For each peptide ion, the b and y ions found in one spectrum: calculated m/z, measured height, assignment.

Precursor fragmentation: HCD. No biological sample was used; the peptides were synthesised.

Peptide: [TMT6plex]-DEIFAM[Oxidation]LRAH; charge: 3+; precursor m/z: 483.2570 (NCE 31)
156.077 6601 "y1",
227.114 400 "y2",
248.653 300 "y4(2+)",
322.171 800 "y5(2+)",
345.197 600 "b1",
357.689 1400 "y6(2+)",
383.215 1000 "y3",
431.224 1100 "y7(2+)",
474.240 6298 "b2",
496.299 2300 "y4",
587.324 9999 "b3",
611.329 1100 "b8(2+)",
643.334 2500 "y5",
714.372 2800 "y6",
734.392 3401 "b4",
805.429 1300 "b5",
861.440 800 "y7"

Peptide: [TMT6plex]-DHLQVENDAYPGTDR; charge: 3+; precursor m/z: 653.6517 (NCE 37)
175.119 4099 "y1",
241.632 600 "b2(2+)",
273.138 1100 "y5(2+)",
298.174 1000 "b3(2+)",
345.197 1300 "b1",
362.203 9999 "b4(2+)",
411.737 1700 "b5(2+)",
448.215 1000 "y4",
476.258 1200 "b6(2+)",
482.256 6098 "b2",
533.280 900 "b7(2+)",
545.268 8100 "y5",
590.793 2300 "b8(2+)",
595.340 5297 "b3",
708.331 1700 "y6",
723.399 3200 "b4",
779.368 3200 "y7",
822.467 1000 "b5",
894.395 1100 "y8",
951.510 400 "b6",
1008.438 2400 "y9",
1137.481 1700 "y10",
1236.549 900 "y11"

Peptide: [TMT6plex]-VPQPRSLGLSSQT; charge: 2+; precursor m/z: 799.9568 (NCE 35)
248.124 200 "y2",
329.239 5898 "b1",
447.772 100 "b6(2+)",
532.824 100 "b8(2+)",
554.350 700 "b3",
589.366 300 "b9(2+)",
632.882 300 "b10(2+)",
635.841 200 "y12(2+)",
676.398 500 "b11(2+)",
740.428 1200 "b12(2+)",
1045.564 900 "y10",
1173.622 100 "y11",
1177.725 100 "b9",
1264.757 200 "b10",
1270.675 9999 "y12",
1351.790 200 "b11"

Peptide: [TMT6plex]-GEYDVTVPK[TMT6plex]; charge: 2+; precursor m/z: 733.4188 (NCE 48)
287.192 1899 "b1",
376.276 1999 "y1",
416.234 3501 "b2",
473.328 5400 "y2",
572.397 200 "y3",
579.298 1000 "b3",
694.325 9999 "b4",
793.393 1500 "b5",
894.441 600 "b6"

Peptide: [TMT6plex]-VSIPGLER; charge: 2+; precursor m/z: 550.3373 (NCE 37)
175.119 9999 "y1",
304.162 400 "y2",
329.239 3401 "b1",
416.271 6201 "b2",
474.267 600 "y4",
529.355 8398 "b3",
571.320 5097 "y5",
626.407 300 "b4",
683.429 6601 "b5",
771.436 6899 "y7",
796.513 2300 "b6",
925.556 2900 "b7"

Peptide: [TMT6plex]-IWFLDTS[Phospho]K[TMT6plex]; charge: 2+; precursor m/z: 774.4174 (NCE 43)
343.254 9999 "b1",
376.276 2700 "y1",
529.334 5898 "b2",
676.402 2900 "b3",
789.486 800 "b4",
904.513 3100 "b5"

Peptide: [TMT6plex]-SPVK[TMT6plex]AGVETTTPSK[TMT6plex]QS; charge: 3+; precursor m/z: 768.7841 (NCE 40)
317.202 5898 "b1",
388.229 1400 "y5(2+)",
435.794 1999 "b4(2+)",
471.313 1300 "b5(2+)",
499.824 4699 "b6(2+)",
513.323 900 "b3",
549.358 3000 "b7(2+)",
591.366 1300 "y3",
613.879 4899 "b8(2+)",
664.403 3100 "b9(2+)",
678.398 1400 "y4",
714.927 1899 "b10(2+)",
765.451 1700 "b11(2+)",
775.451 9999 "y5",
870.581 900 "b4",
876.499 1700 "y6",
896.514 500 "y13(2+)",
941.618 700 "b5",
977.547 1300 "y7",
994.575 2199 "y15(2+)",
998.640 400 "b6",
1078.594 1300 "y8",
1097.708 500 "b7",
1207.637 1100 "y9",
1226.751 400 "b8",
1363.727 600 "y11",
1434.764 300 "y12"

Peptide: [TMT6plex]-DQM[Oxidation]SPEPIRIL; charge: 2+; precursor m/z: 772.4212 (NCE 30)
245.186 800 "y2",
345.197 9501 "b1",
401.287 1200 "y3",
473.256 2700 "b2",
611.424 9999 "y5",
620.291 1100 "b3",
650.332 4899 "b9(2+)",
706.874 2199 "b10(2+)",
837.519 4299 "y7",
924.551 1700 "y8",
933.419 5097 "b6",
1143.555 400 "b8",
1199.645 1000 "y10"

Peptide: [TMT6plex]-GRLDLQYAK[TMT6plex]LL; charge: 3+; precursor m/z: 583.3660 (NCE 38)
132.102 100 "y1",
222.150 500 "b2(2+)",
245.186 400 "y2",
336.206 9999 "b4(2+)",
392.748 600 "b5(2+)",
456.777 2099 "b6(2+)",
538.309 1000 "b7(2+)",
539.347 500 "y7(2+)",
573.827 1000 "b8(2+)",
602.444 1500 "y3",
671.404 600 "b4",
673.481 1600 "y4",
731.453 500 "y10(2+)",
752.456 300 "b9(2+)",
784.488 200 "b5",
836.544 1400 "y5",
912.546 300 "b6",
964.603 400 "y6",
1075.610 100 "b7",
1077.687 1100 "y7",
1146.647 300 "b8"

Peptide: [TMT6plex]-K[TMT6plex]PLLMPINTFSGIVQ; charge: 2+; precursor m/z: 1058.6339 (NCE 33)
147.076 2472 "y1",
246.145 3259 "y2",
416.250 337 "y4",
587.428 6406 "b1",
626.417 3596 "b7(2+)",
683.438 5283 "b8(2+)",
733.962 9550 "b9(2+)",
797.565 1124 "b3",
807.496 3259 "b10(2+)",
851.012 4494 "b11(2+)",
879.523 9999 "b12(2+)",
910.649 3259 "b4",
936.065 3820 "b13(2+)",
985.599 1349 "b14(2+)",
1041.689 8090 "b5",
1075.578 337 "y10",
1251.826 1798 "b7",
1365.869 1011 "b8",
1466.917 562 "b9",
1613.985 337 "b10",
1758.039 337 "b12"

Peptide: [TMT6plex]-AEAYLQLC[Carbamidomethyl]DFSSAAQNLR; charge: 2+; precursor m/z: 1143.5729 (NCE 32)
175.119 2800 "y1",
288.203 800 "y2",
301.207 3501 "b1",
402.246 1999 "y3",
430.250 7201 "b2",
501.287 7402 "b3",
530.305 1200 "y4",
601.342 1000 "y5",
664.350 9999 "b4",
672.379 800 "y6",
759.411 1200 "y7",
777.434 7797 "b5",
846.443 2199 "y8",
905.493 7099 "b6",
993.511 9599 "y9",
1018.577 5000 "b7",
1108.538 900 "y10",
1178.608 1100 "b8",
1268.569 3401 "y11",
1293.635 3501 "b9",
1381.653 2400 "y12",
1440.703 1000 "b10",
1509.711 2199 "y13",
1856.896 700 "y16"

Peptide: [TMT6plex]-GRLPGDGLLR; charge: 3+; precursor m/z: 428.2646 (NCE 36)
175.119 9501 "y1",
222.150 2300 "b2(2+)",
278.692 800 "b3(2+)",
288.203 1300 "y2",
327.218 300 "b4(2+)",
355.729 700 "b5(2+)",
364.208 1400 "y7(2+)",
401.287 900 "y3",
413.243 9198 "b6(2+)",
441.753 7900 "b7(2+)",
443.293 600 "b2",
458.309 9301 "y4",
498.295 2300 "b8(2+)",
498.801 700 "y9(2+)",
554.837 600 "b9(2+)",
556.377 600 "b3",
573.336 2900 "y5",
630.357 9999 "y6",
727.410 6401 "y7",
825.478 1899 "b6",
840.494 600 "y8",
882.500 4199 "b7",
995.584 1000 "b8"